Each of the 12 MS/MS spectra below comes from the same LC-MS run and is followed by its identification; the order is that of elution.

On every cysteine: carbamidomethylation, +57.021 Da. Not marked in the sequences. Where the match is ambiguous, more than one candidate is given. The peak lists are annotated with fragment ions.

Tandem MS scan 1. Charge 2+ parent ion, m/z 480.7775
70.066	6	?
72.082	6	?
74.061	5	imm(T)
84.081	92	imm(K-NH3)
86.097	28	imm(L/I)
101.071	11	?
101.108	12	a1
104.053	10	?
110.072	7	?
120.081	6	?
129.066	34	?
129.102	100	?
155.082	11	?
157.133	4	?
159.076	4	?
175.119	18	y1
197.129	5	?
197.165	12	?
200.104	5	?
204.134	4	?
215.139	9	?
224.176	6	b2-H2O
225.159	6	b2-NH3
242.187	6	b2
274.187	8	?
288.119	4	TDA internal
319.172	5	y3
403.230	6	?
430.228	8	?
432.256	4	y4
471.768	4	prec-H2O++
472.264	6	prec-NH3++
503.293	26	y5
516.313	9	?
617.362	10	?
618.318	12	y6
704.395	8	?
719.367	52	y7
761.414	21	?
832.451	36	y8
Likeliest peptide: KLTDALGSR, secure, 99%
Explained intensity: 51%; Taxon: Myxococcus xanthus

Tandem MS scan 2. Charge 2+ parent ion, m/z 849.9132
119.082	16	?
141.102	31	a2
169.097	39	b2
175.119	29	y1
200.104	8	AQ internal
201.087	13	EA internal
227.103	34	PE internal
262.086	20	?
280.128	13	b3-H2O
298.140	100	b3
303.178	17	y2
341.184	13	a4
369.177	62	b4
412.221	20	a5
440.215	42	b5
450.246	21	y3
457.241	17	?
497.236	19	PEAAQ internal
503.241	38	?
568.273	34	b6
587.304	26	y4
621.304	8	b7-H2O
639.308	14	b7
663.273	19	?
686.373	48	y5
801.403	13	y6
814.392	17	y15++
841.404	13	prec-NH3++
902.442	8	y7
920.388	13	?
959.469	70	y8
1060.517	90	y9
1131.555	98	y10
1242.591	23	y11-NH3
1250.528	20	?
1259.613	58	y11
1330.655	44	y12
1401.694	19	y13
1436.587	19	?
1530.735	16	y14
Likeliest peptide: APEAAQATGTDVHFQR, secure, 99%
Explained intensity: 87%; Taxon: Myxococcus xanthus

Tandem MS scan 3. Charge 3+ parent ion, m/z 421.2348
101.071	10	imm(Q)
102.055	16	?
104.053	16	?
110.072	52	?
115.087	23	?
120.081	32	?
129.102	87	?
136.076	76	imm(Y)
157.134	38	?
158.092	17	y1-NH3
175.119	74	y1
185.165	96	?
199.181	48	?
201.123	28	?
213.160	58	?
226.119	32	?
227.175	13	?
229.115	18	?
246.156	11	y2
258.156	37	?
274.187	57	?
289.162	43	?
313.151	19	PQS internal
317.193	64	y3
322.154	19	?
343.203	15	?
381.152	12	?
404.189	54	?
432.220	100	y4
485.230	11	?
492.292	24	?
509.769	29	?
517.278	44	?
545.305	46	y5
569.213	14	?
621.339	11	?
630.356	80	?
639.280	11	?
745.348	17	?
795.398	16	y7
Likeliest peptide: IKPQSYLDAAR, secure, 99%
Explained intensity: 30%; Taxon: Myxococcus xanthus

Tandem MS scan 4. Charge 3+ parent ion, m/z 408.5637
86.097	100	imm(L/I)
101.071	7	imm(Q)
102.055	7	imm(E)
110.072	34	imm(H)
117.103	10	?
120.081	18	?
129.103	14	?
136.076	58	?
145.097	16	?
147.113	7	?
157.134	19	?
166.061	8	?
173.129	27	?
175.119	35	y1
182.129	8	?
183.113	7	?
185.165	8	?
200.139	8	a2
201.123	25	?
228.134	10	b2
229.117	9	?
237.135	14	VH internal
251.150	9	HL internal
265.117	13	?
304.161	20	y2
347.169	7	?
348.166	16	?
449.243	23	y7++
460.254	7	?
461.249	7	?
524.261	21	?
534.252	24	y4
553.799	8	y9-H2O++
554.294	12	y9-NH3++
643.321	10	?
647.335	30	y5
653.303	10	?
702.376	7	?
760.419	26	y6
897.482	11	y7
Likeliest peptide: VQVHLLTEER, secure, 99%
Explained intensity: 53%; Taxon: Myxococcus xanthus

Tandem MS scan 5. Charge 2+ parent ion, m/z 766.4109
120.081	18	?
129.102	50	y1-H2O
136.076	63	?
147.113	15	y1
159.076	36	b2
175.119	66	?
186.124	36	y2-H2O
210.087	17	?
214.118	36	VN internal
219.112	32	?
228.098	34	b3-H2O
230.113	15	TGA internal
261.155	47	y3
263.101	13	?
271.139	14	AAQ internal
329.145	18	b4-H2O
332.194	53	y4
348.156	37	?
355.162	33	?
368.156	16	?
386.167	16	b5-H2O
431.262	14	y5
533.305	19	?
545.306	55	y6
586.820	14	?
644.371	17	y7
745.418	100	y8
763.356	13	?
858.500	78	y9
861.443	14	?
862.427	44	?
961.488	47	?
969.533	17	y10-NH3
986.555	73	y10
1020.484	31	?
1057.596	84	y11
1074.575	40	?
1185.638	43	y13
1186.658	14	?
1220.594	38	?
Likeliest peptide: ASSTGAAQLTVNVAGGK, secure, 99%
Explained intensity: 60%; Taxon: Myxococcus xanthus

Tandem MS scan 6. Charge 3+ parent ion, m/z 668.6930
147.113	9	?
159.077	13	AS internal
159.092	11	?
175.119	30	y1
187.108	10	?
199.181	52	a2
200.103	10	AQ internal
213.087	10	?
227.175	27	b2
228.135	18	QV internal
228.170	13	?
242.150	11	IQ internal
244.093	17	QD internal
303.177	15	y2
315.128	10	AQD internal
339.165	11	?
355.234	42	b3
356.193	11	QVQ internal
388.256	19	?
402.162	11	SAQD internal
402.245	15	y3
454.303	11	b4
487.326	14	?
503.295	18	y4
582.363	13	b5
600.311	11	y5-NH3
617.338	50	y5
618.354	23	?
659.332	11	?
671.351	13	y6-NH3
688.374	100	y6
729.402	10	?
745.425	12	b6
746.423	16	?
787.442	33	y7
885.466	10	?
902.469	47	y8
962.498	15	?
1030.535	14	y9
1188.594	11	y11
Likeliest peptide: IIQVQYASAQDVANTVQR, probable, 90%
Explained intensity: 77%; Taxon: Myxococcus xanthus

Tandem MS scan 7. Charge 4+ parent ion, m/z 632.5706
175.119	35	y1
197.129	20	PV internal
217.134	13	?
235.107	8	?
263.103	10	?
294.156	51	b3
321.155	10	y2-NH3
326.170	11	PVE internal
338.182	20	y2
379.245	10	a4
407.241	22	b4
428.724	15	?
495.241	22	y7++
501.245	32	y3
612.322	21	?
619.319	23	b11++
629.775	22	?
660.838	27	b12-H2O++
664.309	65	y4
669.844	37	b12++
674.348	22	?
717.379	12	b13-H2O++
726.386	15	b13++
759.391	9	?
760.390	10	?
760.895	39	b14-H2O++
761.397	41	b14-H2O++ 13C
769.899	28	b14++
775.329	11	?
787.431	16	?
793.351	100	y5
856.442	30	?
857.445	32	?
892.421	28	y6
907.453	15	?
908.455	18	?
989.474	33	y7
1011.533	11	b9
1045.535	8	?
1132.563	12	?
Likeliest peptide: VGHIGLYRDPETLSPVEYYYR, secure, 99%
Explained intensity: 72%; Taxon: Myxococcus xanthus

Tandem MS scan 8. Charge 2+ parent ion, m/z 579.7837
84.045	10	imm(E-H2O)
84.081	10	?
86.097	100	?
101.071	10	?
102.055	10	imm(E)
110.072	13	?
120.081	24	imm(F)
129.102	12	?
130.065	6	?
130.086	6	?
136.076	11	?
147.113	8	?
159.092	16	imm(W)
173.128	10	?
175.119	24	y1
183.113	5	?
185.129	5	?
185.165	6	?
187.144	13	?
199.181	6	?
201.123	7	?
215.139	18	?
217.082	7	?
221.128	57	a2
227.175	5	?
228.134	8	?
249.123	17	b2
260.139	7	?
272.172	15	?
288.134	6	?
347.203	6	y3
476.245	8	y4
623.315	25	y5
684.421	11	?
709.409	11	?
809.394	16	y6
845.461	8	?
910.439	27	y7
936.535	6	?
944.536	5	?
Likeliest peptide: TFTWFETAR, secure, 99%
Explained intensity: 42%; Taxon: Myxococcus xanthus

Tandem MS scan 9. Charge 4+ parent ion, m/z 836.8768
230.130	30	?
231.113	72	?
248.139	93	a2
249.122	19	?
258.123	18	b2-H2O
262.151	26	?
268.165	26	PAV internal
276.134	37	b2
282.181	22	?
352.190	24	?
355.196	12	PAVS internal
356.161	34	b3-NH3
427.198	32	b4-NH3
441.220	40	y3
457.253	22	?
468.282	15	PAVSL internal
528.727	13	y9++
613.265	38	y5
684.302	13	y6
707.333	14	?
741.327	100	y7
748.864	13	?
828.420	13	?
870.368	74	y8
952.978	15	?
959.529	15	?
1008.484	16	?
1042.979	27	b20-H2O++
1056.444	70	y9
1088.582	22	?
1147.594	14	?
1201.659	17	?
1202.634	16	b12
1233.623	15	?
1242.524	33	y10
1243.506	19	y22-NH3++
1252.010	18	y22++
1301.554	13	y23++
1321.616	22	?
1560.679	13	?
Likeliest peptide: QFPAVSLVTTGTHDTDTMAEWWEGAGDHER, probable, 90%
Explained intensity: 65%; Taxon: Myxococcus xanthus

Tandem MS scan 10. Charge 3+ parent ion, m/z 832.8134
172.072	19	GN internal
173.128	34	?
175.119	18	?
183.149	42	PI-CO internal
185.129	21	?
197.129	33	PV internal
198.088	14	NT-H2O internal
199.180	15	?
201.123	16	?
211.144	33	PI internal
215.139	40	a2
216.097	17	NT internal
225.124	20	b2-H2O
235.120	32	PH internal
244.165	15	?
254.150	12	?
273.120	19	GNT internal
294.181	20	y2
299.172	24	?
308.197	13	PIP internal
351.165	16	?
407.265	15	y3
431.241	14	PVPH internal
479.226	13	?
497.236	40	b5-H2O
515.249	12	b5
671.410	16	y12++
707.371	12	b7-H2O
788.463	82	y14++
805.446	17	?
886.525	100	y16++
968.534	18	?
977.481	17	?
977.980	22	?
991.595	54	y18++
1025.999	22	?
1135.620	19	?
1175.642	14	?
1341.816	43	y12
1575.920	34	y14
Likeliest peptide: ELGNTPIPVPHPVARPLLGMLFK, probable, 90%
Explained intensity: 70%; Taxon: Myxococcus xanthus

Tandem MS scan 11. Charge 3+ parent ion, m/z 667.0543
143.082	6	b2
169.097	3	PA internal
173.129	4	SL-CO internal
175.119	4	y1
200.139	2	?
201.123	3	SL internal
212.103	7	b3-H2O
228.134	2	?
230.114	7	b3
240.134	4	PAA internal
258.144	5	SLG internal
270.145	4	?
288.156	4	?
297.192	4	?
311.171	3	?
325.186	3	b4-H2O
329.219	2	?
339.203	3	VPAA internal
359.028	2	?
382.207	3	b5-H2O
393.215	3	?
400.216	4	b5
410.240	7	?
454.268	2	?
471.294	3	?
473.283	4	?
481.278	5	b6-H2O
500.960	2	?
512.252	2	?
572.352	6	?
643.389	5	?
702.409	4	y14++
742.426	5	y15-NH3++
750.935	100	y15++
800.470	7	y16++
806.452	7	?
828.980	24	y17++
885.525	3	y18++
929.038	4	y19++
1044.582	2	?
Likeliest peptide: AASLGVPAASLGATLRAFLGR, probable, 90%
Explained intensity: 76%; Taxon: Myxococcus xanthus
Probably mixed in: SSILPWLDAGGVYAVANLR (3+), giving b3 288.156, y4 473.283, y5 572.352, y6 643.389, y7 806.452

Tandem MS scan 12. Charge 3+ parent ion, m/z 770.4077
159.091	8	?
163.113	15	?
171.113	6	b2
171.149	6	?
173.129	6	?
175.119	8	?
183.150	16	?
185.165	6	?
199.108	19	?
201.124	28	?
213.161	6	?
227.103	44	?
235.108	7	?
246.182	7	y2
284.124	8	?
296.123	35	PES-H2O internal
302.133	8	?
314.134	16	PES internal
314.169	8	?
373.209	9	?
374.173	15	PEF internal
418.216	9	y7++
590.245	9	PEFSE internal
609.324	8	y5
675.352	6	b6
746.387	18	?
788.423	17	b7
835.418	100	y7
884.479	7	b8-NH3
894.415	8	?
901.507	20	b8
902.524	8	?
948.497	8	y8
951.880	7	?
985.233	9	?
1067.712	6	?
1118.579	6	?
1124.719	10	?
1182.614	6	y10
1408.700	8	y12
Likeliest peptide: LGVQNYLLPESFLPEFSEVK, probable, 90%
Explained intensity: 50%; Taxon: Myxococcus xanthus

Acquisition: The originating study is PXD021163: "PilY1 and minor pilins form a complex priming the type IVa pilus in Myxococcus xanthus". In terms of species, the sample is from Myxococcus xanthus DK 1622. Cells lysed in 2% SLS at 95 °C, reduced (TCEP), alkylated (iodoacetamide), acetone precipitated, trypsin digested, C18 desalted; nanoLC C18 120 min gradient on Q Exactive Plus, data-dependent MS/MS, label-free quantification (iBAQ). Conditions of this sample: strain: DK1622 derivative. Enzyme: trypsin.